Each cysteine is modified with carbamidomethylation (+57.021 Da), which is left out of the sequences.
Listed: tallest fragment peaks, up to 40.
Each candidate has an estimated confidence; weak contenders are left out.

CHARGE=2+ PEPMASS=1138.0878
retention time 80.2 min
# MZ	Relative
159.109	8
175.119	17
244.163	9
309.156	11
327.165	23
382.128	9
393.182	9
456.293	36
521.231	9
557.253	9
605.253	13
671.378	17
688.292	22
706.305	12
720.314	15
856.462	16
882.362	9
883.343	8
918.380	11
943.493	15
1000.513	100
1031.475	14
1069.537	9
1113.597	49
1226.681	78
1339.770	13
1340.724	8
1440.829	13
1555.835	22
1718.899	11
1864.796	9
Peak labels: 1000.513 -> y11+; 1226.681 -> y13+; 1113.597 -> y12+; 456.293 -> y4+; 327.165 -> int(PTQ); 1555.835 -> y16+; 671.378 -> y7+; 175.119 -> y1+; 856.462 -> y9+; 943.493 -> y10+; 720.314 -> b6+; 1031.475 -> b9-H2O+; 605.253 -> int(PTQYD); 1339.770 -> y14+; 1440.829 -> y15+; 706.305 -> int(PTQYDT); 918.380 -> b8-H2O+; 1718.899 -> y17+; 309.156 -> int(PTQ-H2O); 557.253 -> b5+
Proposed peptide: [+42.0106]-STPTQYDTIIIGSGQGGTPLAR (0.99)
Elemental formula: C98H159N27O35
Theoretical neutral mass: 2274.1492 Da
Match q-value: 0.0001
Organism: Aspergillus brasiliensis
Neutral mass: 2274.161 Da

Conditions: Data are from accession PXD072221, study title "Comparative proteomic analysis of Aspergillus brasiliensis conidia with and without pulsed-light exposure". The sample analysed here came from Aspergillus brasiliensis CBS 101740. Sample details: strain: CBS 101740; material: conidia; treatment: pulsed light; dose: 1.24 J/cm2. The protease here was trypsin. Spectra were acquired on Q Exactive HF.